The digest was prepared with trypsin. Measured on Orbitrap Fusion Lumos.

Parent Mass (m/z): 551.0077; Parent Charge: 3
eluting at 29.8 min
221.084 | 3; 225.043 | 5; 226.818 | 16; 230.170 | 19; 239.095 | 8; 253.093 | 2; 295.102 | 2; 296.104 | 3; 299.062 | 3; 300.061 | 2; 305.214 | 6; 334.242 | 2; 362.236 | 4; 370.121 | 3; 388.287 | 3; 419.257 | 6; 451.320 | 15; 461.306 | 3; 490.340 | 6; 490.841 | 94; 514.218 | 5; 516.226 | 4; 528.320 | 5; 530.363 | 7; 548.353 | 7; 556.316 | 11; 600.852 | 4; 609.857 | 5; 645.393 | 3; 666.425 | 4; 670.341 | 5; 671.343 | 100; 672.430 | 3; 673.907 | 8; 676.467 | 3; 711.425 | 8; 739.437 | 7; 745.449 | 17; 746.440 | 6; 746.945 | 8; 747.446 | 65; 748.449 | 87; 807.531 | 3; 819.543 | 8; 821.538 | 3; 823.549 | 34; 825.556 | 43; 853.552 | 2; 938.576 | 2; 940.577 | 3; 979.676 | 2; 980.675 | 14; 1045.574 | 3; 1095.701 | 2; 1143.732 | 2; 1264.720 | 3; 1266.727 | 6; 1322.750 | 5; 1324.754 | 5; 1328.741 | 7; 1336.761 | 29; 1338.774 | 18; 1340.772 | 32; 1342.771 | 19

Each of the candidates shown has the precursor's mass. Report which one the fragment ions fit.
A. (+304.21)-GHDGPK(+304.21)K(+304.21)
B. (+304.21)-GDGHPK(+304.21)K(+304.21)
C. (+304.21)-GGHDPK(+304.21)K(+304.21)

C, namely (+304.21)-GGHDPK(+304.21)K(+304.21). The matched b and y ions number 7 for A, 7 for B and 11 for C.

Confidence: high, 98%
Identified fragments: 451.320 [y1], 980.675 [y3], 490.841 [y3^2+], 1095.701 [y4], 548.353 [y4^2+], 645.393 [y6^2+], 362.236 [b1], 419.257 [b2], 556.316 [b3], 671.343 [b4], 600.852 [b6^2+], 334.242 [a1], 528.320 [a3], 305.214 [tag ion]